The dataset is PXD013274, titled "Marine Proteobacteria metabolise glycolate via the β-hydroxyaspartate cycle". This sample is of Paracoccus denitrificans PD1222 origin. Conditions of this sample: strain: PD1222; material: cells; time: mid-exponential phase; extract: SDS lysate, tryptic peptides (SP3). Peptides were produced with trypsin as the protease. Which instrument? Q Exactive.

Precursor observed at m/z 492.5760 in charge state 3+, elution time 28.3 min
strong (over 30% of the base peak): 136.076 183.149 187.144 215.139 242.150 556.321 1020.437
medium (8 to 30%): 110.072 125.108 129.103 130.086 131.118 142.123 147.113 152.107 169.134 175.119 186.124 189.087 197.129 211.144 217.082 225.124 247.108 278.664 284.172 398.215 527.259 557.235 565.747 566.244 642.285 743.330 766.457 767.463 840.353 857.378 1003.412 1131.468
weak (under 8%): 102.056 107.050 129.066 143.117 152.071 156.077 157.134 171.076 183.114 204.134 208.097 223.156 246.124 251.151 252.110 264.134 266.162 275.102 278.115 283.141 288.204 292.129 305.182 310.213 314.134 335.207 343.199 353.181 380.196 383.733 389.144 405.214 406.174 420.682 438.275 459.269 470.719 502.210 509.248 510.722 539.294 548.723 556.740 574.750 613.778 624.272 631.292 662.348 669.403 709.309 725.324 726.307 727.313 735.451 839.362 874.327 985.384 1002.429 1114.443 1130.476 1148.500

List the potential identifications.
LTLQYNTDENHK
Assignment confidence: 99%

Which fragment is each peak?
102.056: immonium E, 110.072: immonium H, 129.103: y(1)-18, 130.086: y(1)-17, 136.076: immonium Y, 147.113: y(1), 187.144: a(2), 197.129: b(2)-18, 215.139: b(2), 242.150: int(LQ), 252.110: int(NH), 264.134: y(4)^2, 266.162: y(2)-18, 278.115: int(YN), 284.172: y(2), 292.129: int(QY), 310.213: b(3)-18, 343.199: int(TLQ), 398.215: y(3), 405.214: int(LQY), 406.174: int(QYN), 420.682: y(7)-17^2, 438.275: b(4)-18, 502.210: y(8)-17^2, 509.248: y(4)-18, 510.722: y(8)^2, 527.259: y(4), 565.747: y(9)-18^2, 566.244: y(9)-17^2, 574.750: y(9)^2, 624.272: y(5)-18, 631.292: y(10)^2, 642.285: y(5), 725.324: y(6)-18, 726.307: y(6)-17, 743.330: y(6), 839.362: y(7)-18, 840.353: y(7)-17, 857.378: y(7), 1002.429: y(8)-18, 1003.412: y(8)-17, 1020.437: y(8), 1130.476: y(9)-18, 1131.468: y(9)-17, 1148.500: y(9)
Further peaks fit a co-eluting peptide: TDPLPGQVR (2+), giving 175.119: y(1), 217.082: b(2), 314.134: b(3), 459.269: y(4), 556.321: y(5), 669.403: y(6), 766.457: y(7)